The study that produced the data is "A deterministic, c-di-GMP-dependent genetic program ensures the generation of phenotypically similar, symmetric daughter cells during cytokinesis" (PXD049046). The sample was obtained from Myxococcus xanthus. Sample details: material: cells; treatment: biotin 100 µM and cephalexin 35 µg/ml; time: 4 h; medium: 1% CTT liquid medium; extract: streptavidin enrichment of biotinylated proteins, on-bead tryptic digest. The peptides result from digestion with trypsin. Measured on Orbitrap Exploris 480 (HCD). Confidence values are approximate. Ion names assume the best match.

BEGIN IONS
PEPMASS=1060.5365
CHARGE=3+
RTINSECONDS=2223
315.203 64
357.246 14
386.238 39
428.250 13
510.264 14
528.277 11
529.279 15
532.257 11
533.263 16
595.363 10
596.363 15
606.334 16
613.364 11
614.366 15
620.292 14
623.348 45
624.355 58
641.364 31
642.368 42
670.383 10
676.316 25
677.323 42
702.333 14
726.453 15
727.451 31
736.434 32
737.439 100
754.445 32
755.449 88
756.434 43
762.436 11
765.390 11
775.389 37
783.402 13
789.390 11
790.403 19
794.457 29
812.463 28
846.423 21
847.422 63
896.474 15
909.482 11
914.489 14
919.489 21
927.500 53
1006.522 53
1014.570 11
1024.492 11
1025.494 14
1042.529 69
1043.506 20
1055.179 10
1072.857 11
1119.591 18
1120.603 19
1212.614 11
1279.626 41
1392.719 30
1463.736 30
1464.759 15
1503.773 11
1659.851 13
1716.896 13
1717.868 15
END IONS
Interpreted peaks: {"y3+": 315.20, "y4+": 386.24, "y8+": 756.43, "y9+": 919.49, "y10+": 1006.52, "y11+": 1119.59, "y12+": 1279.63, "y13+": 1392.72, "y14+": 1463.74, "y16+": 1659.85, "y17+": 1716.90, "y18++": 909.48, "b8+": 702.33, "b10+": 914.49, "b9-H2O+": 783.40, "b10-H2O+": 896.47, "y11+ isotope": 1120.60}
Likeliest peptide: AAQGTSVSVIADDFTGPVALC[+57.0215]ISYGDVVAPAK (fairly confident, 90%)
Modifications: carbamidomethylation on C21
Elemental formula: C140H223N35O47S
Calculated mass: 3178.5856 Da
Error: +0.6 ppm
Matched intensity: 27%
Bonds covered: 14 of 31
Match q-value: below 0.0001
Source protein: Large ribosomal subunit protein uL10 (rplJ, Q1D7U5)
Protein positions: 61-92
Taxon: Myxococcus xanthus
Observed mass: 3178.588 Da
Order not fixed by the main ion series: A1-S8, V9-I10, A11-F14, P17-V18, G25-V28, P30-K32